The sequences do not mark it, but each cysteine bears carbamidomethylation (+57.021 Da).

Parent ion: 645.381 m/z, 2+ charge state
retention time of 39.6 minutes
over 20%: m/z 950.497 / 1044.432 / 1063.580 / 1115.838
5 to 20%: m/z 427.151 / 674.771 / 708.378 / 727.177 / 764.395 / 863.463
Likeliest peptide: IIISVNQLFDK, very likely
Modifications: none
Chemical formula: C60H100N14O17
Calculated mass: 1288.7391 Da
Intensity explained: 62%
Measured neutral mass: 1288.747 Da
Residues the ladder does not order: N6-K11
Ions assigned:
* 764.40 = y6
* 863.46 = y7
* 950.50 = y8
* 1063.58 = y9

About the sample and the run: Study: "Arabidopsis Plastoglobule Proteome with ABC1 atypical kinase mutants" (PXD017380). The material is from Arabidopsis thaliana. Conditions of this sample: strain: Col-0; time: 2.5 weeks growth; medium: soil, 16 hour photoperiod. Cleavage enzyme: trypsin. The peptides were measured on Q Exactive.